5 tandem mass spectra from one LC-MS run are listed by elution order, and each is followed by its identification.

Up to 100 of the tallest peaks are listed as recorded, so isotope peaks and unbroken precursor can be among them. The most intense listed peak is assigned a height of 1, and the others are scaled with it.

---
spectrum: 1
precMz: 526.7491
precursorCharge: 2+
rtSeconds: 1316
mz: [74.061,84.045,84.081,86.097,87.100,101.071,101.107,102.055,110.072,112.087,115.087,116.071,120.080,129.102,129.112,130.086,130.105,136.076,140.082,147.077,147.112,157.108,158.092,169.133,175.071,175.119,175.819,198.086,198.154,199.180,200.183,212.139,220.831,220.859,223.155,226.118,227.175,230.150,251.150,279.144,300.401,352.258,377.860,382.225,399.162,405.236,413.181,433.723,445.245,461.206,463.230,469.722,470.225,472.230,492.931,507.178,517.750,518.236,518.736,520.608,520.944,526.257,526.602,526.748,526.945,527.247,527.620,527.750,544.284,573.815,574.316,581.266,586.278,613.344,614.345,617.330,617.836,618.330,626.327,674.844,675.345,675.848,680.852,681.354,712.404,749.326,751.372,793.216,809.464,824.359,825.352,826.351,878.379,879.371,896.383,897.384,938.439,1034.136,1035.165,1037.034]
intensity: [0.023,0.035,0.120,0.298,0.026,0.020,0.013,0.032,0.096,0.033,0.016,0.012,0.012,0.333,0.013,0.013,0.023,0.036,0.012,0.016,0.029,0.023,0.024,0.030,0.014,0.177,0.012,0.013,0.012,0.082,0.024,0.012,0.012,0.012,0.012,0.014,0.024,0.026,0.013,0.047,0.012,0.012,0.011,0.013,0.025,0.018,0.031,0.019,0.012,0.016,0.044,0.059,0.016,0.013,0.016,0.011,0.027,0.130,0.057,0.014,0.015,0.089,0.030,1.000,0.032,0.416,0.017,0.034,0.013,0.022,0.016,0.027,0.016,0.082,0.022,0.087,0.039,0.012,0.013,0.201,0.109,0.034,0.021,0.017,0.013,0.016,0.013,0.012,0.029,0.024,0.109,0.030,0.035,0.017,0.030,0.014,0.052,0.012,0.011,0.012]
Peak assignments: parent^2+ 526.748, parent^2+ isotope 527.247, y1 175.119, parent-NH3^2+ 518.236, parent-NH3^2+ isotope 518.736, immonium Y 136.076, immonium E-H2O 84.045, b7 878.379, parent^2+ 2nd isotope 527.750, immonium R-NH3 112.087, immonium E 102.055, y7 896.383, parent-H2O^2+ 517.750, y5 581.266, y1-NH3 158.092, y1-H2O 157.108, y7-NH3 879.371, b6 749.326, b5 586.278, y7 isotope 897.384, b3 472.230, a1 129.112
Peptide call: RWEGGYER
Est. probability: 98%
Lower-ranked matches: -
Mass error: +0.1 ppm
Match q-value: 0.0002

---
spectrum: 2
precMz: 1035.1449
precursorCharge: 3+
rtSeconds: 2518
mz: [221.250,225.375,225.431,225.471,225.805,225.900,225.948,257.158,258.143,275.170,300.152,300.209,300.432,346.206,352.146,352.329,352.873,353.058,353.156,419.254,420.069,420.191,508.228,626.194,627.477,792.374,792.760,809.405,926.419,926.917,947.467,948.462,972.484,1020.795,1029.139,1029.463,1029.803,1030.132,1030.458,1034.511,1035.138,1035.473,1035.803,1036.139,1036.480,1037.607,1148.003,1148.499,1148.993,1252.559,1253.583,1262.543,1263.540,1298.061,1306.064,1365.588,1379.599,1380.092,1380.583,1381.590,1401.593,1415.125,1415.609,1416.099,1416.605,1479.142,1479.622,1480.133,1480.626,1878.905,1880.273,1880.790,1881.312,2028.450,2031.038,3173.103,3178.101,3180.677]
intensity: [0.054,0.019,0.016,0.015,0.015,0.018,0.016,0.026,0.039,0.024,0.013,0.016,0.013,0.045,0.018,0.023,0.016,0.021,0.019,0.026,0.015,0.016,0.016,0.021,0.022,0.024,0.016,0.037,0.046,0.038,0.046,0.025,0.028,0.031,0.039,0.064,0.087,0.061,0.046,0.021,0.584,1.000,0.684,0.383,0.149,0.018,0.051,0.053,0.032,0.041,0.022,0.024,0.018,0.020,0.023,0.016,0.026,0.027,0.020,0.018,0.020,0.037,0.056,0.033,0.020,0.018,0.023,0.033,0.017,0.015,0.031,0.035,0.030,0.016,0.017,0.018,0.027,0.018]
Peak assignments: parent^3+ isotope 1035.473, parent^3+ 2nd isotope 1035.803, parent^3+ 1035.138, parent^3+ 3rd isotope 1036.139, b21^2+ isotope 1148.499, b21^2+ 1148.003, y17^2+ 926.419, y3 346.206, b11 1252.559, parent-H2O^3+ 1029.139, y2-NH3 258.143, y17^2+ isotope 926.917, b26^2+ 1415.125, y7 809.405, b21^2+ 2nd isotope 1148.993, b25^2+ isotope 1380.092, y2-H2O 257.158, b25^2+ 1379.599, y7-NH3 792.374, b23^2+ 1262.543, y2 275.170, b24^2+ 1306.064, b25^2+ 2nd isotope 1380.583, b27^2+ 1479.142
Peptide call: SRTSSFTEQLDEGTPNRESGDTQSFAQK
Est. probability: 90%
Lower-ranked matches: -
Mass error: +0.1 ppm
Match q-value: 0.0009
Protein match: Golgin subfamily A member 4 (GOLGA4, Q13439)
Residues: 37-64
Organism: Homo sapiens

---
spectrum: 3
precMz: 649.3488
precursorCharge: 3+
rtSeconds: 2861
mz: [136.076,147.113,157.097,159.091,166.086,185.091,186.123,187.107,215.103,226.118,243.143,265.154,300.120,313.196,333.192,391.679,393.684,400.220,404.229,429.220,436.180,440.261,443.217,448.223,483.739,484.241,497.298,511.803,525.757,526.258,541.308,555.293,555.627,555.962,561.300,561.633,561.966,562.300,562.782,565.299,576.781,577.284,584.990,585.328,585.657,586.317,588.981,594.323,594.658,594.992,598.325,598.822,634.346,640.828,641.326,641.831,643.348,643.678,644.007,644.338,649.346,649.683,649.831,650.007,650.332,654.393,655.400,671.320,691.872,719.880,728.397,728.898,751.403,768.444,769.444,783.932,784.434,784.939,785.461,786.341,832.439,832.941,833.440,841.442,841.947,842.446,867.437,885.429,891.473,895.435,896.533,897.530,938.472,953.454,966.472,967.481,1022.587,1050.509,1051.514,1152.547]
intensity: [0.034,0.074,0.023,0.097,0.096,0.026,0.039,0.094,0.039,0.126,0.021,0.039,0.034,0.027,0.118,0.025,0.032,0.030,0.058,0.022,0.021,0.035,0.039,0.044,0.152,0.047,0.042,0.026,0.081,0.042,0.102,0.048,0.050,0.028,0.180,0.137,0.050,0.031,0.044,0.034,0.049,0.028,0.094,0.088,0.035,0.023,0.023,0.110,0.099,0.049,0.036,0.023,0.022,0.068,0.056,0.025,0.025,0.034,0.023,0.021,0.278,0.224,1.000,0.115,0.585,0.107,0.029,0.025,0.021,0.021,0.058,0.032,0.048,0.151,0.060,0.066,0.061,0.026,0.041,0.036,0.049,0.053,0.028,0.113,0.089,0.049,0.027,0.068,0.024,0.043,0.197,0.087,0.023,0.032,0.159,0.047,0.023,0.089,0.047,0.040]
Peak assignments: parent^3+ 649.346, parent^3+ isotope 649.683, b8 896.533, b7 768.444, b16^2+ 841.442, b6 654.393, b5 541.308, y1 166.086, y10 1050.509, b16^2+ isotope 841.947, b8 isotope 897.530, y10^2+ 525.757, b15^2+ 783.932, b15^2+ isotope 784.434, b7 isotope 769.444, b16-H2O^2+ isotope 832.941, b16^2+ 2nd isotope 842.446, b16-H2O^2+ 832.439, y7 751.403, y10 isotope 1051.514, y10^2+ isotope 526.258, b9^2+ 497.298, y2 265.154, b11^2+ 598.325, b8-NH3^2+ 440.261, y5 565.299, internal-PSD 300.120, parent-NH3^3+ 643.678, y9 953.454, internal-VGKD 400.220, b6 isotope 655.400, b16-H2O^2+ 2nd isotope 833.440, b3 313.196, b15^2+ 2nd isotope 784.939, parent-H2O^3+ 643.348, parent-NH3^3+ isotope 644.007, b11^2+ isotope 598.822, b2 157.097, b14^2+ 719.880, parent-NH3^3+ 2nd isotope 644.338
Peptide call: GVRVELNKPSDSVGKDVF
Est. probability: 99%
Lower-ranked matches: -
Mass error: -1.2 ppm
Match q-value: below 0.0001
Protein match: Egl nine homolog 1 (EGLN1, Q9GZT9)
Residues: 409-426
Organism: Homo sapiens

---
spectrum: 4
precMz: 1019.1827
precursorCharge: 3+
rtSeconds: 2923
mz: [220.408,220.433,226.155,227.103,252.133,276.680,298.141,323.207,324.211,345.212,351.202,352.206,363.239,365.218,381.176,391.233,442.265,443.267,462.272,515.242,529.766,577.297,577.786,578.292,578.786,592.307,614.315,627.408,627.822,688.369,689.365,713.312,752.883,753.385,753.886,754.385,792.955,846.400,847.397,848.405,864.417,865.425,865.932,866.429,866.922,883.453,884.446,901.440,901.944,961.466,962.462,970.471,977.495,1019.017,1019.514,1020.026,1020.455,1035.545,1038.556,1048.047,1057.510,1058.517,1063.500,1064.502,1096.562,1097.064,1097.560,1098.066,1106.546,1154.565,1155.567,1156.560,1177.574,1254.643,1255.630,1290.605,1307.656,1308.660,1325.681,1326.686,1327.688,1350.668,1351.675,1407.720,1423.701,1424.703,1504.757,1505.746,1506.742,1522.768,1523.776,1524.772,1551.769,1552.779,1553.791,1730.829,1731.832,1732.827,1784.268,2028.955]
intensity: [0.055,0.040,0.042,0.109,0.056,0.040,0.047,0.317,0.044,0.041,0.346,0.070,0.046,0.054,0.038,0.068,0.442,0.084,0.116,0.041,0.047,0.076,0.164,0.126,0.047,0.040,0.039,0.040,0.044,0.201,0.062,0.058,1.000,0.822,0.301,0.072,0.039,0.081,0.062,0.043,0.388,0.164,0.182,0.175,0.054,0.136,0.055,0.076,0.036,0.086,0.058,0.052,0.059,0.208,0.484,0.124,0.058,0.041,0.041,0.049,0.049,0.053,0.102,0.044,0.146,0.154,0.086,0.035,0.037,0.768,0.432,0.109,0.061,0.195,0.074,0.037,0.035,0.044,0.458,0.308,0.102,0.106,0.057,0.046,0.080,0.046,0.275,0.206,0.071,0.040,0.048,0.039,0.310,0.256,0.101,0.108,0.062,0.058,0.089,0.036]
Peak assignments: y15^2+ 752.883, y15^2+ isotope 753.385, y11 1154.565, b14 1325.681, y4 442.265, y11 isotope 1155.567, b9 864.417, internal-PGPV 351.202, b16 1551.769, b14 isotope 1326.686, y15^2+ 2nd isotope 753.886, y15 1504.757, b16 isotope 1552.779, b13 1254.643, b9 2nd isotope 866.429, b9 isotope 865.425, y11^2+ 577.786, y22^2+ isotope 1097.064, y22^2+ 1096.562, y8 883.453, y11^2+ isotope 578.292, internal-PPPVA 462.272, internal-PE 227.103, y17 1730.829, y13 1350.668, b14 2nd isotope 1327.688, b16 2nd isotope 1553.791, b10 961.466, y22^2+ 2nd isotope 1097.560, y4 isotope 443.267, b9-H2O 846.400, internal-PEPGPV 577.297, y18^2+ 901.440, y15^2+ 3rd isotope 754.385, internal-PGPV isotope 352.206, internal-PPPV 391.233, b9-H2O isotope 847.397, y17 isotope 1731.832, y17 2nd isotope 1732.827, b10 isotope 962.462, y13 isotope 1351.675, internal-PGP 252.133, internal-PPVA 365.218, b11 1058.517, y9 970.471, y21^2+ 1048.047, y10 1057.510, a16 1523.776, b11^2+ 529.766, y14 1407.720, b13^2+ 627.822, b14-NH3 1308.660, b9-H2O 2nd isotope 848.405, y3 345.212, b6 592.307, a16 isotope 1524.772, internal-PEPG 381.176, y18^2+ isotope 901.944, y22^2+ 3rd isotope 1098.066, b27^2+ 1307.656
Peptide call: KYGGSVGSQPPPVAPEPGPVPSSPSQEPPTK
Est. probability: 99%
Lower-ranked matches: -
Mass error: -1.2 ppm
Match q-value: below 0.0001
Protein match: UBX domain-containing protein 1 (UBXN1, Q04323)
Residues: 178-208
Organism: Homo sapiens

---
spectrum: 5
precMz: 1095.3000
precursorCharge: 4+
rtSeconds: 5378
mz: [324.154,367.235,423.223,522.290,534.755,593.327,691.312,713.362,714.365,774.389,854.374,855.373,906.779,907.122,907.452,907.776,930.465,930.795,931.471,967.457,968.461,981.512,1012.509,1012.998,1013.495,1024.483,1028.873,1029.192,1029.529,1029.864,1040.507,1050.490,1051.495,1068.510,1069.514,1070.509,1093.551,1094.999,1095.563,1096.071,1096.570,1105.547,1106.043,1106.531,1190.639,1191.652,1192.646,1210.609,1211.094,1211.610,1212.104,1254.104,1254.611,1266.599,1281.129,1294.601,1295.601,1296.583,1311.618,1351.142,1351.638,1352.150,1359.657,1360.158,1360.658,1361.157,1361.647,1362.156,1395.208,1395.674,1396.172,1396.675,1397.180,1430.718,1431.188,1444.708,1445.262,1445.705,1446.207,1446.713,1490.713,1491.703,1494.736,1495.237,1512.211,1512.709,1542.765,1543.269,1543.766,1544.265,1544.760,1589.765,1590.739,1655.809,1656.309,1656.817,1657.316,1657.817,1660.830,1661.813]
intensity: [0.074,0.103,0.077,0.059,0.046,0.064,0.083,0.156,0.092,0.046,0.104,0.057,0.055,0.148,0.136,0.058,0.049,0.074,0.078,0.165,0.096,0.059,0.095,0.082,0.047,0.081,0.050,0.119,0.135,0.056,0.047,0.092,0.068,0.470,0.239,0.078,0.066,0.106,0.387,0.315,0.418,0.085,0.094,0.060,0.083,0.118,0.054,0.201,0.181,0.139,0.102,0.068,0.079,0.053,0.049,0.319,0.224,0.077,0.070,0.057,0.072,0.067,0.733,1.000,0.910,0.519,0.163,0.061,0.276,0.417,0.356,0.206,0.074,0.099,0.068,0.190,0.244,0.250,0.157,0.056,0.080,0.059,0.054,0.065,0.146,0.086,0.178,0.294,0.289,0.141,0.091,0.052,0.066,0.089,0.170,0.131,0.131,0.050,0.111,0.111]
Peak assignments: y23^2+ isotope 1360.158, y23^2+ 2nd isotope 1360.658, y23^2+ 1359.657, y23^2+ 3rd isotope 1361.157, b9 1068.510, b11 1294.601, y27^2+ isotope 1543.269, y27^2+ 2nd isotope 1543.766, y24^2+ 1395.208, b9 isotope 1069.514, b11 isotope 1295.601, y20^2+ 1210.609, y25^2+ 1444.708, y27^2+ 1542.765, y29^2+ isotope 1656.309, b8 967.457, y27^2+ 3rd isotope 1544.265, y29^2+ 3rd isotope 1657.316, y29^2+ 2nd isotope 1656.817, b15 1660.830, b7 854.374, b8 isotope 968.461, y17^2+ 1012.509, y18^2+ isotope 1106.043, b9-H2O 1050.490, y29^2+ 1655.809, y18^2+ 1105.547, b6 691.312, b13 1490.713, y21^2+ isotope 1254.611, b9 2nd isotope 1070.509, internal-PEPV 423.223, y24^3+ isotope 930.795, internal-PEP 324.154, b9-H2O isotope 1051.495, y21^2+ 1254.104, internal-PEPVVA 593.327, internal-PEPVV 522.290, b7 isotope 855.373, y23^3+ 906.779, a11 1266.599, b14 1589.765, y27^3+ 1028.873, y24^3+ 930.465, y35^4+ 1013.495, a9 1040.507, b9^2+ 534.755
Peptide call: GRNDTFYLTPEPVVAPNSPIWYSVQPISREQMGQMLTR
Est. probability: 90%
Lower-ranked matches: -
Mass error: +0.8 ppm
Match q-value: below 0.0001
Protein match: Transcriptional regulator QRICH1 (QRICH1, Q2TAL8)
Residues: 719-756
Organism: Homo sapiens

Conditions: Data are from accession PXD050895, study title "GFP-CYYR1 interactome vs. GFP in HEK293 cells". Taxon: Homo sapiens. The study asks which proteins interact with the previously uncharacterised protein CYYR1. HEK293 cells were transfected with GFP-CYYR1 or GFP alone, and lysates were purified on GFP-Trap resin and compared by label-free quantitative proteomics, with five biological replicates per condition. Conditions of this sample: strain: HEK293; material: cell lysate; extract: GFP-Trap affinity pull-down. Protease used: trypsin. How were the spectra acquired? On Q Exactive HF-X, using HCD.